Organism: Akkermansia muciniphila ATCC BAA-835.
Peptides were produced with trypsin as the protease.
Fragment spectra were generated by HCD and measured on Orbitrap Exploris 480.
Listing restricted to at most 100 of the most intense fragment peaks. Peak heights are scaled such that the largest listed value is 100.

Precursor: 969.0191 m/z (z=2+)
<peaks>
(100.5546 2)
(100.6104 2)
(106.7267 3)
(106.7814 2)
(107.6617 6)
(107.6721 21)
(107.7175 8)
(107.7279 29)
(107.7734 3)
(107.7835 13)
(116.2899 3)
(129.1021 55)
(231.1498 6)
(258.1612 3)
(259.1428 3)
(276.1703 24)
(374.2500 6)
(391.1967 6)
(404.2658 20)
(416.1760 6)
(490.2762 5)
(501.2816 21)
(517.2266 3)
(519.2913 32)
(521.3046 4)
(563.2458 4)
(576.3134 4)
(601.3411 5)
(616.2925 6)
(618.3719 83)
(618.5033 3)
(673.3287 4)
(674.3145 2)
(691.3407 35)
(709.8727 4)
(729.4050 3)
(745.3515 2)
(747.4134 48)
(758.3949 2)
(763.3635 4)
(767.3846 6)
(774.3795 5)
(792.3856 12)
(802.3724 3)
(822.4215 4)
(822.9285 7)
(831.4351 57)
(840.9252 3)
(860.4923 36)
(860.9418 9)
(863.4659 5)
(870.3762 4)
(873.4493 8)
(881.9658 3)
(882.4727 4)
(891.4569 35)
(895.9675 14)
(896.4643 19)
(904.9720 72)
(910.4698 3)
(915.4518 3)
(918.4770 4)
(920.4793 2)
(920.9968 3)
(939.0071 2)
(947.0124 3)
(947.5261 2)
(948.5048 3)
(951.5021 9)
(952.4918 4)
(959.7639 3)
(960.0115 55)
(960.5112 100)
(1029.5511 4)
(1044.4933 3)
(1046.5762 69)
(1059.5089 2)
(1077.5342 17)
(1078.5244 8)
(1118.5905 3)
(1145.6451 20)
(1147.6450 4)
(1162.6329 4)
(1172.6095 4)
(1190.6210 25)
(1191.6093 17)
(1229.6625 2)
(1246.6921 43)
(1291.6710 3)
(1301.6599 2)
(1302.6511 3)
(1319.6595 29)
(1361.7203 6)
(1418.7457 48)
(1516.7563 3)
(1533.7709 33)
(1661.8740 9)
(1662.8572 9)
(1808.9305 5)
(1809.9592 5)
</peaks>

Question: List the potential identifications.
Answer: KFKDGDTVWIEPFRAK (confident, 99%)

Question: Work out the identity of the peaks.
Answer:
m/z 374.2500: y3
m/z 618.3719: y5
m/z 747.4134: y6
m/z 860.4923: y7
m/z 1046.5762: y8
m/z 1145.6451: y9
m/z 1246.6921: y10
m/z 1361.7203: y11
m/z 1418.7457: y12
m/z 709.8727: y12++
m/z 1533.7709: y13
m/z 767.3846: y13++
m/z 1661.8740: y14
m/z 831.4351: y14++
m/z 1808.9305: y15
m/z 904.9720: y15++
m/z 276.1703: b2
m/z 404.2658: b3
m/z 519.2913: b4
m/z 576.3134: b5
m/z 691.3407: b6
m/z 792.3856: b7
m/z 891.4569: b8
m/z 1077.5342: b9
m/z 1190.6210: b10
m/z 1319.6595: b11
m/z 895.9675: b15++
m/z 129.1021: y1-H2O
m/z 601.3411: y5-NH3
m/z 729.4050: y6-H2O
m/z 1029.5511: y8-NH3
m/z 1229.6625: y10-NH3
m/z 822.9285: y14-NH3++
m/z 896.4643: y15-NH3++
m/z 258.1612: b2-H2O
m/z 259.1428: b2-NH3
m/z 501.2816: b4-H2O
m/z 673.3287: b6-H2O
m/z 674.3145: b6-NH3
m/z 774.3795: b7-H2O
m/z 873.4493: b8-H2O
m/z 1172.6095: b10-H2O
m/z 1301.6599: b11-H2O
m/z 863.4659: a8
m/z 1291.6710: a11
m/z 960.0115: parent-H2O++
m/z 960.5112: parent-NH3++
m/z 391.1967: int. FKD
m/z 416.1760: int. KDGD

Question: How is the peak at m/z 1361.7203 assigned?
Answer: The identity of the m/z 1361.7203 peak is y11: the last 11 residues (DTVWIEPFRAK), charge 1+.

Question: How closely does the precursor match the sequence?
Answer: Computed m/z 969.0176, giving +1.5 ppm error.

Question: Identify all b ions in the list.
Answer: b2, b3, b4, b5, b6, b7, b8, b9, b10, b11 and b15.

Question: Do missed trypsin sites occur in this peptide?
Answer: The enzyme failed to cut after K1, K3 and R14, giving a count of 3.